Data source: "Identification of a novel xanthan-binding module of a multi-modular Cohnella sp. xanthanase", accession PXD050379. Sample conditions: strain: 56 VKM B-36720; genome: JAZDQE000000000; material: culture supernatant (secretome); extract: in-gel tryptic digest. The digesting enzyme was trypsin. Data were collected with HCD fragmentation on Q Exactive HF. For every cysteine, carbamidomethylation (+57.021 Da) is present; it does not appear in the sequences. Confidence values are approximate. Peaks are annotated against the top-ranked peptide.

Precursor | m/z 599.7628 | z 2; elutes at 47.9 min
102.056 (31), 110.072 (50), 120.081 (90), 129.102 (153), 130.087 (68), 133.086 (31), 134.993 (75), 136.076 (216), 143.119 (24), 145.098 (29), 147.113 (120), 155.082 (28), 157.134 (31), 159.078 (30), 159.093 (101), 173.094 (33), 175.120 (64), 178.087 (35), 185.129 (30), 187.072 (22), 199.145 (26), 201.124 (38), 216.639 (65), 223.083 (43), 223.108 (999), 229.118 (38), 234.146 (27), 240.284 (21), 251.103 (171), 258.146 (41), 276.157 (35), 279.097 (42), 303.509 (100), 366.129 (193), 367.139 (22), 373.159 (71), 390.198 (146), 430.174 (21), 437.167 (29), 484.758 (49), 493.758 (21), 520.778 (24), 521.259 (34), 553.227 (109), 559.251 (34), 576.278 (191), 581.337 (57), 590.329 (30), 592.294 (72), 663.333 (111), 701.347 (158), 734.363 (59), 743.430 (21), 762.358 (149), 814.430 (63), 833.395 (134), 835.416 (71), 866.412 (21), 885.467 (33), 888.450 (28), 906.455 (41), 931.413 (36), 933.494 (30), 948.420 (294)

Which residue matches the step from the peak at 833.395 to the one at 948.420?
The spacing of 115.025 matches aspartate (D), whose residue mass is 115.027.

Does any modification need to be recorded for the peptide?
Negative.

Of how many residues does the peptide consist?
Peptide length = 9 residues.

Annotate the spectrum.
147.11 y1 +K; 276.16 y2 +E; 390.20 y3 +N; 576.28 y4 +W; 762.36 y5 +W; 833.40 y6 +A; 948.42 y7 +D; 251.10 b2 +SY; 366.13 b3 +D; 437.17 b4 +A; 129.10 y1-18; 130.09 y1-17; 258.15 y2-18; 559.25 y4-17; 223.11 a2; 159.08 internal DA-28; 187.07 internal DA; 279.10 internal YD; 430.17 internal WNE; 102.06 E immonium; 136.08 Y immonium; 159.09 W immonium

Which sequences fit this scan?
SYDAWWNEK, near certain, 99%

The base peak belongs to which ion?
The signal at m/z 223.108 corresponds to a2, namely the first 2 residues (SY), charge 1+, minus CO.

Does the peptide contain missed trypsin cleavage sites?
None were missed.